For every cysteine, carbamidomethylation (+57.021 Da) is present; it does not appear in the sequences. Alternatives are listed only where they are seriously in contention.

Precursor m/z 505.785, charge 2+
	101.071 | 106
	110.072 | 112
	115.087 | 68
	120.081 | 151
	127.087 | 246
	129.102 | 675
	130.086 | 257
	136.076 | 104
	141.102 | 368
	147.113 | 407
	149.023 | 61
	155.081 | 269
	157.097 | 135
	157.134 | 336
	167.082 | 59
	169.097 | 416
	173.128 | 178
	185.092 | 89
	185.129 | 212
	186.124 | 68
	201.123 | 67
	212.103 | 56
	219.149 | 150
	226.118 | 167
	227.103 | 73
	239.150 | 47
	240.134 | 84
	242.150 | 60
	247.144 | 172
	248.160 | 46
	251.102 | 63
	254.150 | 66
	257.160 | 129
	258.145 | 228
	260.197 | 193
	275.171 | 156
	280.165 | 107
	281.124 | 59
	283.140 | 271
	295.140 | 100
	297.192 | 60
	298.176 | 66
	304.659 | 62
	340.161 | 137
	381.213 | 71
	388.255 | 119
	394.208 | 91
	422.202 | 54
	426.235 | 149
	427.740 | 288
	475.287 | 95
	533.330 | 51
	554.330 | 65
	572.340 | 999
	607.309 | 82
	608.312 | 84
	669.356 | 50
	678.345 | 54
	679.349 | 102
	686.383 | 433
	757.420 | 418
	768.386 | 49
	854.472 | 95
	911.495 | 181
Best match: VGPANPSLQK
Confidence in the match: very strong
Molecular formula: C44H75N13O14 | Theoretical neutral mass: 1009.5556 Da | Protein match: Carbonic anhydrase 1 (Ca1, P13634)
Identified fragments: 101.071 -> Imm-Q; 127.087 -> int. GP-28; 129.102 -> a2; 130.086 -> y1-17; 141.102 -> int. PA-28; 147.113 -> y1; 155.081 -> int. GP; 157.097 -> b2; 167.082 -> int. PS-18; 169.097 -> int. PA; 173.128 -> int. SL-28; 185.092 -> int. PS; 201.123 -> int. SL; 212.103 -> int. NP; 226.118 -> int. GPA; 242.150 -> int. LQ; 254.150 -> b3; 257.160 -> y2-18; 258.145 -> y2-17; 275.171 -> y2; 280.165 -> int. PSL-18; 283.140 -> int. PAN; 298.176 -> int. PSL; 340.161 -> int. GPAN; 388.255 -> y3; 422.202 -> b5-17; 426.235 -> int. PSLQ; 427.740 -> y8^2; 475.287 -> y4; 554.330 -> y5-18; 572.340 -> y5; 669.356 -> y6-17; 686.383 -> y6; 757.420 -> y7; 854.472 -> y8; 911.495 -> y9

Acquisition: The sample comes from Mus musculus. The sample: fraction: SAX fraction pH 11. Proteolysis was carried out with trypsin. Spectra were acquired by HCD fragmentation.